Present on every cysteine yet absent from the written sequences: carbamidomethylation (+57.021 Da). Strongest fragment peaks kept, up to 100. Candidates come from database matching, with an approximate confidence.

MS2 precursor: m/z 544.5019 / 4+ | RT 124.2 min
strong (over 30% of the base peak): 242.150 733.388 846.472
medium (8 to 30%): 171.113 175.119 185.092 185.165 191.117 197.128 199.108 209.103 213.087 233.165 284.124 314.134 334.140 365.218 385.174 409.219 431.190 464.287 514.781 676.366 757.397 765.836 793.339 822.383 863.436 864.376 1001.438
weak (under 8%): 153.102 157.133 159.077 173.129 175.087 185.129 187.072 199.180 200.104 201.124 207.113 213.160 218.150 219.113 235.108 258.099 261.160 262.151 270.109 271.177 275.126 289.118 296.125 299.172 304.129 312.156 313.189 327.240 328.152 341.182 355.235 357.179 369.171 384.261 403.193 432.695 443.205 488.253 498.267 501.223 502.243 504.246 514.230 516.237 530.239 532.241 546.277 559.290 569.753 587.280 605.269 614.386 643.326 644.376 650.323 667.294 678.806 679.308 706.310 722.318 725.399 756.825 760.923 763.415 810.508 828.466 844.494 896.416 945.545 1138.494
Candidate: TPDAFISSFAHHASCHFSR
Est. probability: 0.99
Modifications: only the fixed ones
Theoretical neutral mass: 2173.9752 Da
Share of listed intensity explained: 31%
Taxon: Homo sapiens
Residues whose order the peaks leave open: T1-P2
Peak assignments: 864.38 [y7], 1001.44 [y8], 765.84 [y13^2], 171.11 [a2], 793.34 [y6], 284.12 [internal-PDA], 409.22 [y3], 175.12 [y1], 334.14 [internal-DAF], 385.17 [b4], 431.19 [internal-PDAF], 822.38 [y14^2], 314.13 [b3], 199.11 [b2], 722.32 [y12^2], 546.28 [y4], 569.75 [y9^2], 262.15 [y2], 501.22 [y8^2], 532.24 [b5], 1138.49 [y9], 296.13 [b3-H2O], 706.31 [y5], 504.25 [a5], 514.23 [b5-H2O], 605.27 [y10^2], 756.83 [y13-H2O^2], 357.18 [a4], 679.31 [y11^2 13C], 443.21 [internal-SFAH], 678.81 [y11^2], 432.70 [y7^2]

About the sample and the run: Biological source: Homo sapiens. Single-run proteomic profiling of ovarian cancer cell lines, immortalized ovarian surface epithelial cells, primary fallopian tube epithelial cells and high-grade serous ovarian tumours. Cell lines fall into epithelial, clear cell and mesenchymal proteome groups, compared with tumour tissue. Sample details: material: cell line; strain: JHOS4. Proteolysis was carried out with trypsin. Which fragmentation method? HCD.